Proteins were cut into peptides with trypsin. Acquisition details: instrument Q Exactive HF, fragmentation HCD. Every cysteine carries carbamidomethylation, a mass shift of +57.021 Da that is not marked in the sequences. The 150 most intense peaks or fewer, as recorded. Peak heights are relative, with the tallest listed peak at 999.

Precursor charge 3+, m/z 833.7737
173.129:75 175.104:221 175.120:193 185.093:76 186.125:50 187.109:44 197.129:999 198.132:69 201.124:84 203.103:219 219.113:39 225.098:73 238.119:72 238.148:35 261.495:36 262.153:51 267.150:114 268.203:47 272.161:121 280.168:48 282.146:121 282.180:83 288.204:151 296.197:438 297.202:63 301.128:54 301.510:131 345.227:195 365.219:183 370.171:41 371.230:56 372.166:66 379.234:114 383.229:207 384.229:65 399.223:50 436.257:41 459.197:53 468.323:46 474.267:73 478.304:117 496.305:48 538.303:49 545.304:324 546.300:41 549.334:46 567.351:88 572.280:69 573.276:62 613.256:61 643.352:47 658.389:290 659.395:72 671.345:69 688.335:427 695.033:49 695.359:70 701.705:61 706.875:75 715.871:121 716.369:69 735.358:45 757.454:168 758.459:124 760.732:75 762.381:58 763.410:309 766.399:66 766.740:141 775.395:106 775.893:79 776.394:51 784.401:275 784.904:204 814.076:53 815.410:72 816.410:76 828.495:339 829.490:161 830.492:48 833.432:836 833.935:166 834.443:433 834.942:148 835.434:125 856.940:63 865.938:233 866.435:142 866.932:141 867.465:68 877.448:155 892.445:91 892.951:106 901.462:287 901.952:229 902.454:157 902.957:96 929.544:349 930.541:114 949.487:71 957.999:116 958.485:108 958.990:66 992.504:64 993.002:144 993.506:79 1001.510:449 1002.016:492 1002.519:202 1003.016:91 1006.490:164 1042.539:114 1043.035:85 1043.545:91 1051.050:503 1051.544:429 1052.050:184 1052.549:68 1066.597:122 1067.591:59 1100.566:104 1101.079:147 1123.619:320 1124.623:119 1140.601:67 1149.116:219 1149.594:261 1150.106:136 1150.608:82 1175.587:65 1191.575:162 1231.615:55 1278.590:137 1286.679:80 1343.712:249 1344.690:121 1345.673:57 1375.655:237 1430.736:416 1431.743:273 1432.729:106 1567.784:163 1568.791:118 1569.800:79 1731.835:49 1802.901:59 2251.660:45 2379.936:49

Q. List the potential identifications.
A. TTPVVSIAYHSGYGHTAVIAEAVR, 0.99

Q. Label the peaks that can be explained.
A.
internal PV 197.13
y20^2+ 1051.05
y19^2+ 13C 1002.02
y19^2+ 1001.51
internal PVV 296.20
y20^2+ 13C 1051.54
y14 1430.74
y9 929.54
y8 828.50
y5 545.30
y11 1123.62
y6 658.39
y17^2+ 901.46
y15^2+ 784.40
y14 13C 1431.74
y13 1343.71
y16^2+ 865.94
a2 175.10
b2 203.10
y22^2+ 1149.12
internal PVVS 383.23
y15^2+ 13C 784.90
y19^2+ 13C2 1002.52
y3 345.23
y1 175.12
y20^2+ 13C2 1052.05
y7 757.45
y15 1567.78
y8 13C 829.49
y19-NH3^2+ 993.00
y16^2+ 13C 866.44
y16^2+ 13C2 866.93
y7 13C 758.46
y10 1066.60
y14^2+ 715.87
b3-H2O 282.15
a3 272.16
y11 13C 1124.62
y15 13C 1568.79
y18^2+ 958.00
y20-NH3^2+ 1042.54
y7^2+ 379.23
y9 13C 930.54
y15-H2O^2+ 775.40
y17-H2O^2+ 13C 892.95
y21^2+ 1100.57
y17-H2O^2+ 892.45
y20-NH3^2+ 13C2 1043.55
y19^2+ 13C3 1003.02
internal PVVSIA 567.35
y20-NH3^2+ 13C 1043.04
internal SI 201.12
y12 1286.68
y19-NH3^2+ 13C 993.51
y15-H2O^2+ 13C 775.89
y15 13C2 1569.80
b2-H2O 185.09
y14-H2O^2+ 706.88
internal SI-CO 173.13
y4 474.27
internal HS 225.10
y6 13C 659.40
y18-NH3^2+ 949.49
internal PV 13C 198.13
y14^2+ 13C 716.37
y20^2+ 13C3 1052.55
y22-NH3^2+ 1140.60
internal AYH 372.17
internal PVVS 13C 384.23
y19-H2O^2+ 992.50
internal PVV 13C 297.20
y16-H2O^2+ 856.94
y10 13C 1067.59
a4 371.23
internal YH 301.13
internal AYHS 459.20
y15-H2O^2+ 13C2 776.39
b4 399.22
y8 13C2 830.49
internal VS 187.11

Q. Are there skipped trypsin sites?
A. None present.